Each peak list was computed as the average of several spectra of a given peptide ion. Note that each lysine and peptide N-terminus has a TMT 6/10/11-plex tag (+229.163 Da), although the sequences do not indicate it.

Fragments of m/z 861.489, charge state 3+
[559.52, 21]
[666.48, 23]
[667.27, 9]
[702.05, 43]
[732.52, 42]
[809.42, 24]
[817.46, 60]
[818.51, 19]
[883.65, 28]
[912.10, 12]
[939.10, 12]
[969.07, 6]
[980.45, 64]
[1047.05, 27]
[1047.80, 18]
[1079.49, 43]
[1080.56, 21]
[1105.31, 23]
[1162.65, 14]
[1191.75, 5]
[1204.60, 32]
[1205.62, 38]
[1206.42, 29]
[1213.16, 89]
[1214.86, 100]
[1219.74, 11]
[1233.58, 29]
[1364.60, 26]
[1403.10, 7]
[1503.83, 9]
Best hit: ISEEEYVTAIKEEINK
Confidence: very strong
PTMs: only the fixed ones; Formula: C107[13C]12H195N22[15N]3O37; Theoretical neutral mass: 2581.4459 Da; Share of listed intensity explained: 55%; Backbone bonds with an ion: 9 of 15
Peak assignments:
b6	980.45
b5	817.46
y8^2+	702.05
b7	1079.49
y4	732.52
b9-H2O	1233.58
y11^2+	883.65
b14^2+	1047.05
b10	1364.60
y7^2+	666.48
b3	559.52
b7 iso1	1080.56
b5 iso1	818.51
b8-H2O	1162.65
y12-H2O^2+	939.10
y9	1503.83
y8	1403.10

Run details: The analysed material came from Zea mays. Which fragmentation method? CID. Fragment m/z values are accurate only to about 0.5.